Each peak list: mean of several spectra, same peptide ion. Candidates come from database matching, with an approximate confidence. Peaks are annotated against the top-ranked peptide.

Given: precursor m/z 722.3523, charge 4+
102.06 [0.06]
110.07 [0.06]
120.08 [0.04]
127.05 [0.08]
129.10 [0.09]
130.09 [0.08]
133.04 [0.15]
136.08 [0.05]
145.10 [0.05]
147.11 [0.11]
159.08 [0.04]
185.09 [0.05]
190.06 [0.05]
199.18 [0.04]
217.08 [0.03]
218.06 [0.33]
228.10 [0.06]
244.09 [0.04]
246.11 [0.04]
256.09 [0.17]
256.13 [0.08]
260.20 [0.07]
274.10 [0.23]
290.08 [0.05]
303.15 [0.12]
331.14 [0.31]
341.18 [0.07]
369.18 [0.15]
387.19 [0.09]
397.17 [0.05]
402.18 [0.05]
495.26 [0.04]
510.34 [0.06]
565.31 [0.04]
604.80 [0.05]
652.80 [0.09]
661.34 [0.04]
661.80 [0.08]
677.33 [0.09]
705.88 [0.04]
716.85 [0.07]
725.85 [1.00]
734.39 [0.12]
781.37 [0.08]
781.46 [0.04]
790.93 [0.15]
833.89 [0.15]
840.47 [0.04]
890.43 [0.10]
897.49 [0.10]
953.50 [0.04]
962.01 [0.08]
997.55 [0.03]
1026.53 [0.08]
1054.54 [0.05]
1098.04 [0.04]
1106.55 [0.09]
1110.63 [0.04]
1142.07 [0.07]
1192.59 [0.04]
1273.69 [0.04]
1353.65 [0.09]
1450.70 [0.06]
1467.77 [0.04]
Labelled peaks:
- y1 +K, 147.11
- y2 +I, 260.20
- y4 +HI, 510.34
- y6 +RD, 781.46
- y8 +TD, 997.55
- y9 +I, 1110.63
- y10 +Y, 1273.69
- y11(2+) +H, 705.88
- y12 +G, 1467.77
- y12(2+), 734.39
- y13(2+) +I, 790.93
- y14(2+) +V, 840.47
- y15(2+) +N, 897.49
- y16(2+) +E, 962.01
- y17(2+) +E, 1026.53
- y18(2+) +C[+57.0215], 1106.55
- y19(2+) +A, 1142.07
- y20(2+) +T, 1192.59
- b2 +C[+57.0215]G, 218.06
- b3 +I, 331.14
- b4 +A, 402.18
- y1-H2O, 129.10
- y1-NH3, 130.09
- y16-NH3(2+), 953.50
- y18-NH3(2+), 1098.04
- a1, 133.04
- a2, 190.06
- a3, 303.15
- internal-TD, 217.08
- internal-EN, 244.09
- internal-C[+57.0215]E, 290.08
- immonium E, 102.06
- immonium H, 110.07
- immonium Y, 136.08
Assignment: C[+57.0215]GIATTAC[+57.0215]EENVIGHYITDRDHIIK [0.99]
Molecular formula: C122H196N36O41S2
Monoisotopic mass: 2885.3800 Da
Share of listed intensity explained: 46%

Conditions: The sample analysed here came from Escherichia coli. Frag. method: HCD.